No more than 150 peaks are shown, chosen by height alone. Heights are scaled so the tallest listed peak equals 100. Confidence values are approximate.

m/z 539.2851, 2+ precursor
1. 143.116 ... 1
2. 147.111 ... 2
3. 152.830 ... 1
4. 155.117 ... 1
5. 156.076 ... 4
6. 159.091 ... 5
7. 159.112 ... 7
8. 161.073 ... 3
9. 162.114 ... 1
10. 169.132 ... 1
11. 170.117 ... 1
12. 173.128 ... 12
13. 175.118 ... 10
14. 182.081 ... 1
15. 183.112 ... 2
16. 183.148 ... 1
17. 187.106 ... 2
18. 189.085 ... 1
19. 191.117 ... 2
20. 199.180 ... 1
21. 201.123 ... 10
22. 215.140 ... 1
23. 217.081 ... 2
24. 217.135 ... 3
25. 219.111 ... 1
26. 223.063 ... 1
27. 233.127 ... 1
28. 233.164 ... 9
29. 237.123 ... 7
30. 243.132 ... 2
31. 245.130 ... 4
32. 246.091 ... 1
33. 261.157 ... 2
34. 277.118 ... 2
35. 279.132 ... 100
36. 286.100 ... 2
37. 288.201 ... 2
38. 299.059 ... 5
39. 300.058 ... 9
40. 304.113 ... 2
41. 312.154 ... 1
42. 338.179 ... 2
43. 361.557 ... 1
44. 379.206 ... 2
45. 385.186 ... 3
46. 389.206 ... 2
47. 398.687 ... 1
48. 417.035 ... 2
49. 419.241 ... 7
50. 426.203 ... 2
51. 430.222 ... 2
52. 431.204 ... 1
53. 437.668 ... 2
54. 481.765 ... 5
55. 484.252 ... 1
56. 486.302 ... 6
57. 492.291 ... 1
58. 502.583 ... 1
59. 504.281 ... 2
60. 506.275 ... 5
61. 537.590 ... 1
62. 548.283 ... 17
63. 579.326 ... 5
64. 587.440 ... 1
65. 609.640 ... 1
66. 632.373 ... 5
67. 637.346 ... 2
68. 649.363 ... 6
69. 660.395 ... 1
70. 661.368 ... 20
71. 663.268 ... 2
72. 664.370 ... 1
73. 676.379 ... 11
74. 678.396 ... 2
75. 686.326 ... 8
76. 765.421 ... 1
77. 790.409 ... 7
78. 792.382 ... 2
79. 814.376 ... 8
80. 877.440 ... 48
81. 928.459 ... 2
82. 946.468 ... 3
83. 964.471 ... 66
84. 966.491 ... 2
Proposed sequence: ISSELEMLR
P(correct): 99%
Runners-up: none in contention
Modifications: none
Calculated mass: 1076.5536 Da
Precursor mass error: +1.9 ppm
Intensity explained: 45%
Backbone bonds with an ion: 8 of 8
Species: Homo sapiens
Assignments:
ion	m/z
a_2	173.128
y_1	175.118
b_2-H2O	183.112
internal-SE-CO	189.085
b_2	201.123
internal-EL-CO	215.140
internal-SE	217.081
internal-ML-CO	217.135
internal-EL	243.132
internal-ML	245.130
internal-SSE-H2O	286.100
y_2	288.201
internal-SSE	304.113
y_3	419.241
y_7-H2O^2+	430.222
y_4	548.283
y_5	661.368
y_6	790.409
y_7	877.440
y_8-H2O	946.468
y_8	964.471

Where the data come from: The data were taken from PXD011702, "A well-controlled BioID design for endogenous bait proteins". Sample organism: Homo sapiens. Conditions of this sample: strain: HCT116; material: cells; treatment: doxorubicin and biotin; dose: doxorubicin 1 µM; biotin 50 µM; time: 24 h; medium: McCoy's 5A with dialyzed FBS; extract: streptavidin enrichment of biotinylated proteins. Peptides were generated by digestion with trypsin. What were the spectra measured on? Q Exactive. Fragments with a clear isotope pattern were recalculated as singly charged ions.